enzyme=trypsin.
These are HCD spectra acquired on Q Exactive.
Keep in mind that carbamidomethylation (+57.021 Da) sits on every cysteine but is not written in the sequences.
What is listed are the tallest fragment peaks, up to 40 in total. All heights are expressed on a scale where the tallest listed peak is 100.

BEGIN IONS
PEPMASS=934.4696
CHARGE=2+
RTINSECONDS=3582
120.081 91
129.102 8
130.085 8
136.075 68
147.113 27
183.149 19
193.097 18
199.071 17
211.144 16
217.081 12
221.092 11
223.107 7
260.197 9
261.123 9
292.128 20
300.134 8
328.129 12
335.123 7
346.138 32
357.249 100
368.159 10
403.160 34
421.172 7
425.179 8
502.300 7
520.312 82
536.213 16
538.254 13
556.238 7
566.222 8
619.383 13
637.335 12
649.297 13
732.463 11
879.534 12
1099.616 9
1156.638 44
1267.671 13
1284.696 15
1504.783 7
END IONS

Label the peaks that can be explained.
y(1) (147.113), y(2) (260.197), y(3) (357.249), y(4) (520.312), y(5) (619.383), y(6) (732.463), y(7) (879.534), y(9) (1099.616), y(10) (1156.638), y(11) (1284.696), y(13) (1504.783), b(2) (217.081), b(4) (421.172), y(1)-18 (129.102), y(1)-17 (130.085), y(4)-18 (502.300), y(11)-17 (1267.671), b(2)-18 (199.071), b(3)-18 (346.138), b(4)-18 (403.160), b(5)-18 (566.222), int. PI-28 (183.149), int. GY-28 (193.097), int. PI (211.144), int. GY (221.092), int. YP (261.123), int. YQ (292.128), int. FGY (368.159), int. GGYF (425.179), Imm-F (120.081), Imm-Y (136.075)

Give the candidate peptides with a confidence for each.
ESFGYQGGYFLVYPIK (very strong)

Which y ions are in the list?
y1, y2, y3, y4, y5, y6, y7, y9, y10, y11 and y13.

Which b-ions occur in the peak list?
b2 and b4.

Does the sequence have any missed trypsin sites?
No missed cleavages.